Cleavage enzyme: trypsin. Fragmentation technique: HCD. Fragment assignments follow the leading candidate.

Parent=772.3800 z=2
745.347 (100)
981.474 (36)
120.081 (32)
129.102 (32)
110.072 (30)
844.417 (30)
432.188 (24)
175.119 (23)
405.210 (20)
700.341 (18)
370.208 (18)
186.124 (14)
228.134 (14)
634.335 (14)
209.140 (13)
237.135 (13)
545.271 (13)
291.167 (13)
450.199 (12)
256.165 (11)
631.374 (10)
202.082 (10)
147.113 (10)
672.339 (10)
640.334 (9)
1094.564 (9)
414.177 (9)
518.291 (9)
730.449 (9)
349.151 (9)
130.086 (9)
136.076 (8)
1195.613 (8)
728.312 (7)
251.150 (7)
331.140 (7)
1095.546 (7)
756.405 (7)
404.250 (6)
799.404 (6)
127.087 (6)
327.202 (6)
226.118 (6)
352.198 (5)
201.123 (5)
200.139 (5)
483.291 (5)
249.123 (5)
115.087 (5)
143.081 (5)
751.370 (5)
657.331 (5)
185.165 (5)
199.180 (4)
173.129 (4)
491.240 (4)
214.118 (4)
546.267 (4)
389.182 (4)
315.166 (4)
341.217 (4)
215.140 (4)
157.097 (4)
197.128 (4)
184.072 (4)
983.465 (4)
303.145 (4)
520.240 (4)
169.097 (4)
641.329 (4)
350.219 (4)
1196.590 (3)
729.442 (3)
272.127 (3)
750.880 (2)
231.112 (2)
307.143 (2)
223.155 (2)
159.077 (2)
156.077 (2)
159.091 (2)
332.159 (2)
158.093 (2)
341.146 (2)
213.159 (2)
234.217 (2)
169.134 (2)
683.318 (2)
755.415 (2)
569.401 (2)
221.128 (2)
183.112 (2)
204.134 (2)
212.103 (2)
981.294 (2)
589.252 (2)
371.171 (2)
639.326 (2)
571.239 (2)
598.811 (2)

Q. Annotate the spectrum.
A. 175.119 [y_1], 405.210 [y_3], 520.240 [y_4], 745.347 [y_6], 844.417 [y_7], 981.474 [y_8], 491.240 [y_8²⁺], 1094.564 [y_9], 1195.613 [y_10], 202.082 [b_2], 349.151 [b_3], 450.199 [b_4], 700.341 [b_6], 799.404 [b_7], 158.093 [y_1-NH3], 184.072 [b_2-H2O], 331.140 [b_3-H2O], 432.188 [b_4-H2O], 545.271 [b_5-H2O], 169.134 [int VP-CO], 197.128 [int VP], 209.140 [int HV-CO], 215.140 [int TL], 221.128 [int TF-CO], 223.155 [int LH-CO], 226.118 [int PQ], 231.112 [int TF-H2O], 237.135 [int HV], 249.123 [int TF], 251.150 [int LH], 341.146 [int PQD], 350.219 [int LHV], 352.198 [int TLH], 571.239 [int PQDTE], 110.072 [imm H], 120.081 [imm F]

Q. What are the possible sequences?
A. (carb)-GTFTLHVPQDTER
Confidence: 0.99

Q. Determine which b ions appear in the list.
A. b2, b3, b4, b6 and b7.